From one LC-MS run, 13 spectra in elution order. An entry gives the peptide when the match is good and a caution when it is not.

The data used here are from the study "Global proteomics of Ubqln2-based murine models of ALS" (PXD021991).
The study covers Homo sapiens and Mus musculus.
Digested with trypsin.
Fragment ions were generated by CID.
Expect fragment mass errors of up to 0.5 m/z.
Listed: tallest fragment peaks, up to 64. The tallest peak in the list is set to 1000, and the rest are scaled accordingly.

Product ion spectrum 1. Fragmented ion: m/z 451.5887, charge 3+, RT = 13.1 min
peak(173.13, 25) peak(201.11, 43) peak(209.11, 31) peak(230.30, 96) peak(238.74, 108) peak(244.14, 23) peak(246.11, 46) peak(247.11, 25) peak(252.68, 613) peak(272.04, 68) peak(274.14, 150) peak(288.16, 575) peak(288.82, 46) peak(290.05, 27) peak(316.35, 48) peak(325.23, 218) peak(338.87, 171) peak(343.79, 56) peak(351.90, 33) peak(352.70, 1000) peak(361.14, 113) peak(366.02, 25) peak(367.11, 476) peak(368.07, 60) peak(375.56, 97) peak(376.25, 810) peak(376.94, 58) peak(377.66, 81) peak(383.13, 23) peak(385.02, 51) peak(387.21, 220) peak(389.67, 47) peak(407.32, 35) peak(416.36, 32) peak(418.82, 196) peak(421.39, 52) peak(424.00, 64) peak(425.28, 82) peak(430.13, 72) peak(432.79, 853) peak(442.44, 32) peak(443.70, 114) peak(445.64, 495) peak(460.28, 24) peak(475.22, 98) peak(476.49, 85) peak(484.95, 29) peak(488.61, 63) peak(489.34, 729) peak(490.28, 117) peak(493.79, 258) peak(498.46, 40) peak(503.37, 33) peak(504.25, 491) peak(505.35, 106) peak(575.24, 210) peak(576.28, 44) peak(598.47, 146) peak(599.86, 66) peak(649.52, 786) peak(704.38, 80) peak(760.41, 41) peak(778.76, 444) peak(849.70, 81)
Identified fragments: 352.70 b4^2; 432.79 b5^2; 376.25 y1; 649.52 y3; 489.34 y2; 252.68 b2^2; 288.16 b3^2; 445.64 p-H2O^3; 504.25 b2; 367.11 b1; 493.79 y6^2; 325.23 y3^2; 575.24 b3; 490.28 y2 M+1; 505.35 b2 M+1; 425.28 y5^2; 849.70 y5; 704.38 b4; 368.07 b1 M+1; 389.67 y4^2; 576.28 b3 M+1
Candidate sequences:
1. (+229.16)-HHAEC(+57.02)LK(+229.16) - almost certain
Formula: C53[13C]8H99N15[15N]2O15S
Stretches of unproven order: none

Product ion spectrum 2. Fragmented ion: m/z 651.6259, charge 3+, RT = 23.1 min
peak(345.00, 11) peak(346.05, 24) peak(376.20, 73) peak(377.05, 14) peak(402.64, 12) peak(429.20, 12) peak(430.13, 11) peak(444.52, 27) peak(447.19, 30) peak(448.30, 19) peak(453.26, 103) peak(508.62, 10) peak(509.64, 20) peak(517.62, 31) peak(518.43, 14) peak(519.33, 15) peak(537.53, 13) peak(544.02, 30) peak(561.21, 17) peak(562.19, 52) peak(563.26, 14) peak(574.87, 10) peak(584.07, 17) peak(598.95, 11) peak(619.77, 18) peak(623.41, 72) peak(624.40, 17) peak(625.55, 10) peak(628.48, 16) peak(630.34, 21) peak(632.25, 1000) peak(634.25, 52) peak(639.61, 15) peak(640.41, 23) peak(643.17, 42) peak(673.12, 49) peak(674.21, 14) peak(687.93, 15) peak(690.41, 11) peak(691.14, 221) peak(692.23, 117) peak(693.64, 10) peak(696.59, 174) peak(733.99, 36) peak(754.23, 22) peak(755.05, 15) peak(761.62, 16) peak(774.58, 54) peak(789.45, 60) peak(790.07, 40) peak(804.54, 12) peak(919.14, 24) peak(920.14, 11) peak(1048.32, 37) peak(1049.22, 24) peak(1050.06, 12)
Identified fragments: 632.25 y9^2; 691.14 b6; 696.59 y10^2 or b12^2; 692.23 b6 M+1; 453.26 y6^2; 376.20 y1; 789.45 b14^2; 562.19 b5; 673.12 b6-H2O; 1048.32 b9; 517.62 y7^2; 447.19 y2; 346.05 b3; 1049.22 b9 M+1; 919.14 b8; 377.05 y1 M+1; 563.26 b5 M+1; 674.21 b6-H2O M+1; 920.14 b8 M+1
Candidate sequences:
1. SEESEEPMETDQNAK(+229.16) - almost certain
Formula: C75[13C]4H126N19[15N]O35S
Stretches of unproven order: S1-E3, S4-E5, P7-M8, T10-N13

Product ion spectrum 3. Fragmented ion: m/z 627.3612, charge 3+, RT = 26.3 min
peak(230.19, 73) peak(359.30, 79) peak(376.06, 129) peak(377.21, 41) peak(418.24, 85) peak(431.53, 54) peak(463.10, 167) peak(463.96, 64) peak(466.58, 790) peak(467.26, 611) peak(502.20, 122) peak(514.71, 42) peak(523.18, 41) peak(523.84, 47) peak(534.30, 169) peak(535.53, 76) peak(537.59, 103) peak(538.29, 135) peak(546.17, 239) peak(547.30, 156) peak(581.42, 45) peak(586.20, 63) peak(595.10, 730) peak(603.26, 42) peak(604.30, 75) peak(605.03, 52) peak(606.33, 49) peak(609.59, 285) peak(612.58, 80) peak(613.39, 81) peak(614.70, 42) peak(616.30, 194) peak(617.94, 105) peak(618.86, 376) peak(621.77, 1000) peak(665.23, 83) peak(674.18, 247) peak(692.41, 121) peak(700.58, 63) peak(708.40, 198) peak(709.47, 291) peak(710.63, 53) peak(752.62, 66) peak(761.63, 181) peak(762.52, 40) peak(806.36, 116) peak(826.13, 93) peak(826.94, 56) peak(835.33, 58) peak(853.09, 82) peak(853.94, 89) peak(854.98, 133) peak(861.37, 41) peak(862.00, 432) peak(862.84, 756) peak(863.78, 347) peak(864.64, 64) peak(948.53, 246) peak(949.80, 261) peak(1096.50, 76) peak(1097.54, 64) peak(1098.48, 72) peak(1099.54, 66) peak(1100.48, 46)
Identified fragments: 595.10 b7^2; 467.26 b4^2; 709.47 b10^2; 674.18 b9^2; 948.53 y8; 761.63 y11^2; 534.30 y3; 463.10 y2; 538.29 b6^2; 376.06 y1; 502.20 b5^2 or y11-H2O^3; 692.41 y5; 806.36 y6; 604.30 y4-NH3; 463.96 y2 M+1; 603.26 y4-H2O; 377.21 y1 M+1
Candidate sequences:
1. (+229.16)-ETK(+229.16)N(+0.98)AANASASK(+229.16) - highly likely
Formula: C71[13C]12H141N18[15N]3O27
Stretches of unproven order: T2-N4, A8-S9

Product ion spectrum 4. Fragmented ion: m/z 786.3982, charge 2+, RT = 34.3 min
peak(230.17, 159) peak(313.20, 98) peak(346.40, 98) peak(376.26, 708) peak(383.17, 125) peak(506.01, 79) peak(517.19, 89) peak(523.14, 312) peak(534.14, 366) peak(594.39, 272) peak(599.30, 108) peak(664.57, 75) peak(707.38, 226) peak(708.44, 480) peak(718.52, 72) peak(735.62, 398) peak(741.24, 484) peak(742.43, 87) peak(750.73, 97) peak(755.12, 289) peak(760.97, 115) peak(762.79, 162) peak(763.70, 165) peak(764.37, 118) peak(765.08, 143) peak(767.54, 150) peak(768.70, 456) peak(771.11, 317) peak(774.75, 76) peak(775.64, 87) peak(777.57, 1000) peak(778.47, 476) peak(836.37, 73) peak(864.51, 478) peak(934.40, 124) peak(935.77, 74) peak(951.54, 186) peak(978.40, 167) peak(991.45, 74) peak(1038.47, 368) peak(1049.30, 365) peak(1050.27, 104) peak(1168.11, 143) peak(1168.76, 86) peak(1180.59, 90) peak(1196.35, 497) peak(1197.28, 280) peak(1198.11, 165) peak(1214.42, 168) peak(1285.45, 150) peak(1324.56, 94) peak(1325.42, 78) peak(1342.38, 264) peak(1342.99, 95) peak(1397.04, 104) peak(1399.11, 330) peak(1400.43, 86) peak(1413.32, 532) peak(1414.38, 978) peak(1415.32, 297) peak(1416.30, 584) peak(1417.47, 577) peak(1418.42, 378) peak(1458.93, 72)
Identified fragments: 777.57 p-H2O^2; 376.26 y1; 1196.35 b9; 708.44 y4; 864.51 b6; 1038.47 y7; 534.14 b3; 1049.30 b8; 523.14 y2; 1197.28 b9 M+1; 594.39 y3; 951.54 y6; 978.40 b7; 1285.45 y9; 934.40 y6-NH3; 1050.27 b8 M+1; 1180.59 y8-H2O; 836.37 a6
Candidate sequences:
1. (+229.16)-GSC(+57.02)SNENAFK(+229.16) - almost certain
Formula: C60[13C]8H108N16[15N]2O22S
Cleavage: one end was not made by the enzyme
Stretches of unproven order: S2-C3, N5-E6

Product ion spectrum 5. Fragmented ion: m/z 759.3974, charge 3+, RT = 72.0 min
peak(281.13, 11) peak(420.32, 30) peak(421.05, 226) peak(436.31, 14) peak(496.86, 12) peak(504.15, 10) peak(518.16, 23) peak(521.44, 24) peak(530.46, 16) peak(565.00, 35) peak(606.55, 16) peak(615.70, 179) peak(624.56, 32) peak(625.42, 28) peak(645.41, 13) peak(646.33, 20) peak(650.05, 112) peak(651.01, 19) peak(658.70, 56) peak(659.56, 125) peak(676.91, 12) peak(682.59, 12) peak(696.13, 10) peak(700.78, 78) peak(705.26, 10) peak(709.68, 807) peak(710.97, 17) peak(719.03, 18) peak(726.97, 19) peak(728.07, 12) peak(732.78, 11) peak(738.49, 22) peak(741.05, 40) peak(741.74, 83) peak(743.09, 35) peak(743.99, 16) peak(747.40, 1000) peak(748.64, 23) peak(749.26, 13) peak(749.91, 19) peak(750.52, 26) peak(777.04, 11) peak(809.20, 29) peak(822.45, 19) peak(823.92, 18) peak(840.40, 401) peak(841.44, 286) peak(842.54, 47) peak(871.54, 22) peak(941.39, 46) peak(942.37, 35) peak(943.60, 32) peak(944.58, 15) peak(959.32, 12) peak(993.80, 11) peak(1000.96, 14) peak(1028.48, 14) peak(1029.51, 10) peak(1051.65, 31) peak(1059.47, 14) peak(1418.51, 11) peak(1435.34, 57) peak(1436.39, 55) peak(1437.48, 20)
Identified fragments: 709.68 b13-H2O^2; 840.40 y7; 421.05 y7^2; 615.70 b11-H2O^2 or b11-NH3^2; 659.56 y12^2; 650.05 y12-H2O^2; 658.70 b12-H2O^2; 941.39 y8; 743.09 y6; 942.37 y8 M+1; 518.16 y4; 871.54 b7; 646.33 y5; 743.99 y6 M+1
Candidate sequences:
1. (+229.16)-AGTDALLSTSTSTPPQQNTR picked at isotope +1 - almost certain
Formula: C91[13C]4H160N27[15N]O36
Stretches of unproven order: A1-L7, T9-S12, Q17-R20

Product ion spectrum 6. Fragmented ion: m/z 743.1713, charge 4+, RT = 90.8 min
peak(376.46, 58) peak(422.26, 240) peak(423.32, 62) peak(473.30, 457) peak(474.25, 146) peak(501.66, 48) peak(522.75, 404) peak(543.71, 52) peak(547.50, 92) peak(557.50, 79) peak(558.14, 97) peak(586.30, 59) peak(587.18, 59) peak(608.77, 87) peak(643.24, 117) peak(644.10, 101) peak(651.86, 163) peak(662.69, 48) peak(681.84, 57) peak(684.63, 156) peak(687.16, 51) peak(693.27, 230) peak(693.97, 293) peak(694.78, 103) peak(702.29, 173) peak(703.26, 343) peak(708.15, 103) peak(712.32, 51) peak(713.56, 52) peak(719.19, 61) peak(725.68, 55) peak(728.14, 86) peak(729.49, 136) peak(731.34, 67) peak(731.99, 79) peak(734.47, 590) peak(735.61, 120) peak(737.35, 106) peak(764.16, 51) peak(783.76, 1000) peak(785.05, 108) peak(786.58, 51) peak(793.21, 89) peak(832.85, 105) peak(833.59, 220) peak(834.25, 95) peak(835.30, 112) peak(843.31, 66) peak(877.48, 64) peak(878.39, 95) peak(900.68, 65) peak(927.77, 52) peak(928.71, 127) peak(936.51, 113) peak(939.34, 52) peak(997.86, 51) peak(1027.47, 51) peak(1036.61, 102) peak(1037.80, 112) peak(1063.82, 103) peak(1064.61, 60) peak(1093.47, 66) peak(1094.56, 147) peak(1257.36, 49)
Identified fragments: 783.76 y10^2; 473.30 y2; 522.75 y10^3; 422.26 b5^2; 702.29 b11^2; 651.86 b10^2; 474.25 y2 M+1; 835.30 b14^2; 832.85 b19^3; 1063.82 y16^2; 558.14 b8^2; 834.25 y11^2; 843.31 b5; 877.48 y12^2; 376.46 y1
Candidate sequences:
1. (+229.16)-RQTLDASLTSTPPAEK(+229.16)PEDPK(+229.16) picked at isotope +1 - almost certain
Formula: C121[13C]12H221N30[15N]3O42
Stretches of unproven order: R1-D5, A6-L8, P12-A14, E15-D19

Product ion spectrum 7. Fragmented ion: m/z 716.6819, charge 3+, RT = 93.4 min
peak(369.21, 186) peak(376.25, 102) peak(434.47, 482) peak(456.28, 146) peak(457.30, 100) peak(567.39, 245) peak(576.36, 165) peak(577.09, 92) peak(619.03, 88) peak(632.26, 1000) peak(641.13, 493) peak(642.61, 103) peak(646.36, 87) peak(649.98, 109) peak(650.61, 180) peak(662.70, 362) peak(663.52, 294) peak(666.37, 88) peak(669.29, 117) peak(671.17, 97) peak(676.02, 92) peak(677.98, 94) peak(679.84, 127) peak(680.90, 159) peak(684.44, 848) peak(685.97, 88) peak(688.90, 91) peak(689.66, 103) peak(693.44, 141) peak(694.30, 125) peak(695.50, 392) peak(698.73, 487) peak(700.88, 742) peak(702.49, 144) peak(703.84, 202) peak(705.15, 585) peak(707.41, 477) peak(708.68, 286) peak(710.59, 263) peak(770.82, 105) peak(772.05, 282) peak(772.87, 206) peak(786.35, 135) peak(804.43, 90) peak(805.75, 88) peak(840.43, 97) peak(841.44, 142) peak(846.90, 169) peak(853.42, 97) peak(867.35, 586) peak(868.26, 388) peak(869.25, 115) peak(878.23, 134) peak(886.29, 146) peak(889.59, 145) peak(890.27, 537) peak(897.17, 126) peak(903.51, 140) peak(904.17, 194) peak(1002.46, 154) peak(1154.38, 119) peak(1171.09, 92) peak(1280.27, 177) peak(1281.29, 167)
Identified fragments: 867.35 y8; 705.15 b4; 890.27 b14^2; 641.13 y6; 434.47 y8^2; 868.26 y8 M+1; 369.21 y3; 1280.27 b9; 1281.29 b9 M+1; 576.36 b8^2; 456.28 y4; 886.29 y16^2; 786.35 b5-H2O or y14^2; 577.09 b3; 804.43 b5
Candidate sequences:
1. (+229.16)-M(+15.99)SLQVMDTEPEGQSPPR picked at isotope +1 - highly likely
2. (+229.16)-M(+15.99)SLQVMDTEPEGQ(+0.98)SPPR - less likely
3. (+229.16)-MSLQVM(+15.99)DTEPEGQSPPR picked at isotope +1 - less likely
Formula: C86[13C]4H148N23[15N]O32S2
Stretches of unproven order: S2-L3, M6-T8, P10-E11, G12-Q13, P15-R17

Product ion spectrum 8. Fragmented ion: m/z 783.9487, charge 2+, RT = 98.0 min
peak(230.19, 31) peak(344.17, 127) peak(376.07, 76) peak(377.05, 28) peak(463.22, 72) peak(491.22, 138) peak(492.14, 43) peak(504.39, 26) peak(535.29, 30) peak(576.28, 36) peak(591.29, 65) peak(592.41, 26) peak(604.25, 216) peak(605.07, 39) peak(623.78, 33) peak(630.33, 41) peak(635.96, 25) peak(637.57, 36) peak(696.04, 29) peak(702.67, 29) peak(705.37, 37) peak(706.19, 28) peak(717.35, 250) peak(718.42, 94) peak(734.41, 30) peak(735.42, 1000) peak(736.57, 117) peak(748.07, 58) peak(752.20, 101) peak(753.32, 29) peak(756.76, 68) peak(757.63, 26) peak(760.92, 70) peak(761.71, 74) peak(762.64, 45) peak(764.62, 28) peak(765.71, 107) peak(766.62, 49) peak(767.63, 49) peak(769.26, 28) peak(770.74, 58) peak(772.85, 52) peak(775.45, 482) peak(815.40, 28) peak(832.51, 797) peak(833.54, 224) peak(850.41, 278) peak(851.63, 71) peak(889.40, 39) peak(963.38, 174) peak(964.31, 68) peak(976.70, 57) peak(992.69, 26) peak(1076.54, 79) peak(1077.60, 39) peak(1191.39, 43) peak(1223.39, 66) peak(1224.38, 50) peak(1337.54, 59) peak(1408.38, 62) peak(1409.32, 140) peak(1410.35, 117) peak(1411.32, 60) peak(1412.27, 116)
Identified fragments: 735.42 y5; 832.51 b5; 850.41 y6; 717.35 b4; 833.54 b5 M+1; 604.25 b3; 963.38 y7; 491.22 b2; 344.17 b1; 736.57 y5 M+1; 718.42 b4 M+1; 1076.54 y8; 376.07 y1; 463.22 a2; 964.31 y7 M+1; 591.29 y3; 492.14 b2 M+1; 889.40 b6; 1077.60 y8 M+1; 605.07 b3 M+1; 576.28 a3; 815.40 b5-NH3; 377.05 y1 M+1; 592.41 y3 M+1; 504.39 y2
Candidate sequences:
1. (+229.16)-NFLLN(+0.98)GSSQK(+229.16) - almost certain
Formula: C64[13C]8H117N15[15N]2O21
Stretches of unproven order: none

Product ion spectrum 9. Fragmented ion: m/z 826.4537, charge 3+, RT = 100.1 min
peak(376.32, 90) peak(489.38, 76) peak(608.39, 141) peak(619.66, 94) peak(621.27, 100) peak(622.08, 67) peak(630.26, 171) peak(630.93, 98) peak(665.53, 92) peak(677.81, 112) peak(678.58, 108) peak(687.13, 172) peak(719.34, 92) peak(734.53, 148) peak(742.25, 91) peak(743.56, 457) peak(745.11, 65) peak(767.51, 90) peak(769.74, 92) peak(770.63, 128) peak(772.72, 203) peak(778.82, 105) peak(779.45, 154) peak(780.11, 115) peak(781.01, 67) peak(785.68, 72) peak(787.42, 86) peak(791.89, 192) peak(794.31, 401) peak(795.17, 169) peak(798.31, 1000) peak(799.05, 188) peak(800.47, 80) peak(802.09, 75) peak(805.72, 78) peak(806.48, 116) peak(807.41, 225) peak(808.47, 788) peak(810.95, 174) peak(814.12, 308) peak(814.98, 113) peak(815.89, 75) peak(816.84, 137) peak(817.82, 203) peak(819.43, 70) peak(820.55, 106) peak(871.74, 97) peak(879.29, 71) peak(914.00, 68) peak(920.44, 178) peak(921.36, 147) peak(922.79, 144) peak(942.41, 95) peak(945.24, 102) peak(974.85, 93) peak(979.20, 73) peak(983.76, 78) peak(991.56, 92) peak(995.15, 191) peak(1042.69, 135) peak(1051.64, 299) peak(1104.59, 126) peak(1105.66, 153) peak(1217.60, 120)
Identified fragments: 743.56 b13^2; 814.12 y13^2; 920.44 y6; 687.13 b12^2; 630.26 b11^2; 734.53 b13-H2O^2 or b6-H2O; 1104.59 y8; 1217.60 y9; 806.48 y5; 778.82 b14^2; 991.56 y7; 665.53 b5; 719.34 y4; 376.32 y1; 489.38 y2; 879.29 b16^2
Candidate sequences:
1. (+229.16)-GPPPSSPGDHTLLANSTELK(+229.16) picked at isotope +1 - almost certain
Formula: C103[13C]8H180N26[15N]2O35
Stretches of unproven order: G1-S5, S6-P7, G8-T11, T17-E18

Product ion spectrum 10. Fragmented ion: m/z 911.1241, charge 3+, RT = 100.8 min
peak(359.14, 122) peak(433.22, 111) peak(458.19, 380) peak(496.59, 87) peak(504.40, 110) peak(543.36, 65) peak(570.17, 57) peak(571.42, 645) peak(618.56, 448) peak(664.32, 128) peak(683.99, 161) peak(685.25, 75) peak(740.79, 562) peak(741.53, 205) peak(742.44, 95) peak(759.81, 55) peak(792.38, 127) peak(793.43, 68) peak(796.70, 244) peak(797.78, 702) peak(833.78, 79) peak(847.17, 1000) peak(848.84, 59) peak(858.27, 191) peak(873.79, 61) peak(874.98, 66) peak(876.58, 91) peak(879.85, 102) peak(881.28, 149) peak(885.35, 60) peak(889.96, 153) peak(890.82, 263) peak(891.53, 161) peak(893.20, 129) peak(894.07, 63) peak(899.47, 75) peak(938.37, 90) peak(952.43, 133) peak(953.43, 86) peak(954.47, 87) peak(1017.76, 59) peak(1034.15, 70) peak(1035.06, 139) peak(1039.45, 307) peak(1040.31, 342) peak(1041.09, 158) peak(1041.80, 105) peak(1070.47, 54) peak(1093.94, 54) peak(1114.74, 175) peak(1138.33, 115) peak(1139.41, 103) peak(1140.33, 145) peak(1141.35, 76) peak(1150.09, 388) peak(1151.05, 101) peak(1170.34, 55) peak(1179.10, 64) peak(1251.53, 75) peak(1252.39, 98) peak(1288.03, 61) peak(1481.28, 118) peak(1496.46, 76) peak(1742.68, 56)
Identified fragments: 740.79 b8^2; 618.56 b6^2; 1039.45 y7; 796.70 b9^2 or y12-H2O^2; 683.99 b7^2; 889.96 b11^2; 881.28 b11-H2O^2 or b11-NH3^2; 952.43 y6; 664.32 y4; 792.38 y5; 359.14 y1-NH3; 1138.33 y8; 433.22 y2; 504.40 y3; 1139.41 y8 M+1; 876.58 b3; 496.59 b4^2; 953.43 y6 M+1; 1251.53 y9; 1034.15 b13^2; 793.43 y5 M+1; 570.17 y8^2
Candidate sequences:
1. (+229.16)-K(+229.16)C(+57.02)EDEDMILVSC(+57.02)QC(+57.02)AGK(+229.16) picked at isotope +1 - almost certain
Formula: C104[13C]12H195N26[15N]3O37S4
Stretches of unproven order: K1-E3, E5-D6, G16-K17

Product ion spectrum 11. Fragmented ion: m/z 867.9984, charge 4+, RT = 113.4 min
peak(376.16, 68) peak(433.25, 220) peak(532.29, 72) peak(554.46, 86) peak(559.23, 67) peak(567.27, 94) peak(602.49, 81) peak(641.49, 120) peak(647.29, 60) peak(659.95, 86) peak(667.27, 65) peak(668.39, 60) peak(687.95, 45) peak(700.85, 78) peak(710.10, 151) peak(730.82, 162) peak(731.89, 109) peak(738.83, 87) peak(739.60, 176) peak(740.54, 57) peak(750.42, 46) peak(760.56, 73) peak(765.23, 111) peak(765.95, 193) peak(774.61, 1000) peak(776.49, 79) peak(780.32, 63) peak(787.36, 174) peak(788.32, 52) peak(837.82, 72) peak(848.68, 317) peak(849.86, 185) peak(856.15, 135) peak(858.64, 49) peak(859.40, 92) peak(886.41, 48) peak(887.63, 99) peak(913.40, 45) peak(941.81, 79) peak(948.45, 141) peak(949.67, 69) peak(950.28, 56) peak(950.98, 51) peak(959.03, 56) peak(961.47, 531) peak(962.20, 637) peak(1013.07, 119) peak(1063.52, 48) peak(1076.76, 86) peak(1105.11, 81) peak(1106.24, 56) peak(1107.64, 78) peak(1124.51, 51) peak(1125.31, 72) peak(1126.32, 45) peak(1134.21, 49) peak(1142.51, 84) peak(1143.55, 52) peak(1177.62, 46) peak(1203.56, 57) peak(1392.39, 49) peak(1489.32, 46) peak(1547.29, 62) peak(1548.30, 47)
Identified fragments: 774.61 b10^2; 961.47 y14^2; 848.68 y12^2; 433.25 y2; 710.10 b9^2; 641.49 y14^3; 1013.07 b22^3; 887.63 b12^2; 567.27 b6^2; 859.40 y6; 1076.76 y16^2; 1142.51 y9; 602.49 b7^2; 376.16 y1; 559.23 a1; 1547.29 b23^2; 647.29 y4; 1203.56 b7; 1143.55 y9 M+1
Candidate sequences:
1. (+229.16)-K(+229.16)TEVSEANTEPEPVK(+229.16)PEGLVVN(+0.98)GK(+229.16) - highly likely
Formula: C142[13C]16H262N32[15N]4O49
Stretches of unproven order: K1-E6, P11-E12, P13-K15, P16-G18, L19-V20, V21-N22

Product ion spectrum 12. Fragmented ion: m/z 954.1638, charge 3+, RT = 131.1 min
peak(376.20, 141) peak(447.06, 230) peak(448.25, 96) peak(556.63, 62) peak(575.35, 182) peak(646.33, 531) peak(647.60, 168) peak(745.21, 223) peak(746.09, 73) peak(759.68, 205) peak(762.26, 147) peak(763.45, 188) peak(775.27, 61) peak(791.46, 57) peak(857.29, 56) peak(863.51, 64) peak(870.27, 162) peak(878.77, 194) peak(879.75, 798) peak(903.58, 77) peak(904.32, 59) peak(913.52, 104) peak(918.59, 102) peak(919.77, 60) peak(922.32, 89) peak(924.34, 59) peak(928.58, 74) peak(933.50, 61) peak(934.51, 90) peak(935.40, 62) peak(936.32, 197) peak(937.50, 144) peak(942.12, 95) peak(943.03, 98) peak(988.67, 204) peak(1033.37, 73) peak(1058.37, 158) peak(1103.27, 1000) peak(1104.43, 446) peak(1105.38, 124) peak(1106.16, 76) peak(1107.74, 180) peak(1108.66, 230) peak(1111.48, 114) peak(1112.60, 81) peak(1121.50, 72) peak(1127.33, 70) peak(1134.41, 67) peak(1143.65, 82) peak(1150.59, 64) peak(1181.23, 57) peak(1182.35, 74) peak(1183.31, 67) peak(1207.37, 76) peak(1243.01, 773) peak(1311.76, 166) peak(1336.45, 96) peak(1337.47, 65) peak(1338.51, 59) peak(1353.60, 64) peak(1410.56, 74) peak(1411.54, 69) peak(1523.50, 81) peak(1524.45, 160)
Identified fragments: 1103.27 b8; 1243.01 b22^2; 646.33 y4 or b3; 1104.43 b8 M+1; 447.06 y2; 745.21 y5; 988.67 b7; 936.32 y16^2; 878.77 y15^2; 575.35 y3; 1107.74 y20^2 or b19^2; 1058.37 b18^2; 762.26 b12^2; 376.20 y1; 1336.45 y11; 448.25 y2 M+1; 1523.50 b12; 1207.37 b21^2; 1410.56 b11; 746.09 y5 M+1; 1411.54 b11 M+1; 1337.47 y11 M+1; 933.50 y7
Candidate sequences:
1. (+229.16)-QC(+57.02)QISAADPPLLSNDSGMVAQAK(+229.16) picked at isotope +1 - more likely than not
2. (+229.16)-QC(+57.02)QISAADPPLLSN(+0.98)DSGMVAQAK(+229.16) - less likely
3. (+229.16)-Q(+0.98)C(+57.02)QISAADPPLLSNDSGMVAQAK(+229.16) - less likely

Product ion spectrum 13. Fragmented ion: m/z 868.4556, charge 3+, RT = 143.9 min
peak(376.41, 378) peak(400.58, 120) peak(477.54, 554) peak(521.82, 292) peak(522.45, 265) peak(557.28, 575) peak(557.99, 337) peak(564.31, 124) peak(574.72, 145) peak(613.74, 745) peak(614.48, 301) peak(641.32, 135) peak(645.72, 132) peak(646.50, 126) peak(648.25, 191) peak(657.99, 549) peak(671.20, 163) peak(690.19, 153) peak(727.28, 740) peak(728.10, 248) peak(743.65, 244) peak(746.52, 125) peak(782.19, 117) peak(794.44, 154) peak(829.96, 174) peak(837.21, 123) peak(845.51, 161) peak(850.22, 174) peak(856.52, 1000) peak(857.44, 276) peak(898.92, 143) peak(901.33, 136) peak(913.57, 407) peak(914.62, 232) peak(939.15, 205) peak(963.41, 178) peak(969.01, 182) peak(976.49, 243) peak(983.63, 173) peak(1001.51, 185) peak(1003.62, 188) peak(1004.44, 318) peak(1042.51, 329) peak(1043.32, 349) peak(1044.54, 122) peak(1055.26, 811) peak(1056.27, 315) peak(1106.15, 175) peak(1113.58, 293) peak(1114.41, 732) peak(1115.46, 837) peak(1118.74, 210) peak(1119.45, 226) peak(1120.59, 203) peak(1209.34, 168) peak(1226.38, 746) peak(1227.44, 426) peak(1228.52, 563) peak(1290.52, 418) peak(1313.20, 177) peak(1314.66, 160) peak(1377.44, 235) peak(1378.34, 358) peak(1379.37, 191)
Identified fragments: 856.52 y5; 1055.26 b17-H2O^2; 613.74 b9^2; 727.28 y4; 1114.41 b18^2; 477.54 y2; 1290.52 y9; 913.57 b6; 376.41 y1; 1042.51 b7; 1113.58 b8; 857.44 y5 M+1; 728.10 y4 M+1; 743.65 b12^2; 1377.44 y10; 914.62 b6 M+1; 1118.74 y7; 939.15 b15^2; 1003.62 y6; 645.72 y9^2
Candidate sequences:
1. (+229.16)-VTEQLIEAISN(+0.98)GDFESYTK(+229.16) - almost certain
Formula: C110[13C]8H185N23[15N]2O40
Stretches of unproven order: V1-I6, N11-G12, S16-Y17